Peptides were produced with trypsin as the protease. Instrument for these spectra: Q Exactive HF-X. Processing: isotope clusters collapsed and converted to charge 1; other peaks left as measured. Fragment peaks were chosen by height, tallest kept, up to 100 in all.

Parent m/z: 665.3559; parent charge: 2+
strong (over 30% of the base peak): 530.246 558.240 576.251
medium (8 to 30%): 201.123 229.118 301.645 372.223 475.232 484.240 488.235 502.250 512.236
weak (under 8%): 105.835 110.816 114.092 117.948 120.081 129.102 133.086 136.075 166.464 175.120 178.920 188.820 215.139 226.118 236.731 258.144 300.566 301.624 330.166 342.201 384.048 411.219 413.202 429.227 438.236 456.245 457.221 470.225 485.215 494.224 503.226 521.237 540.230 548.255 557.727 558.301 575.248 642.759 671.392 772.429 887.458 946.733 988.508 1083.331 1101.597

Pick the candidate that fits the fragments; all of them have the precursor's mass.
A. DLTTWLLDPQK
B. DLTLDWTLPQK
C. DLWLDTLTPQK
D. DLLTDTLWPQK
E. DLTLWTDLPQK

Option D, DLLTDTLWPQK.

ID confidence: 99%
Peak assignments: 372.223 (y3), 558.301 (y4), 671.392 (y5), 772.429 (y6), 887.458 (y7), 988.508 (y8), 1101.597 (y9), 229.118 (b2), 342.201 (b3), 129.102 (y1-H2O), 258.144 (y2-NH3), 201.123 (a2)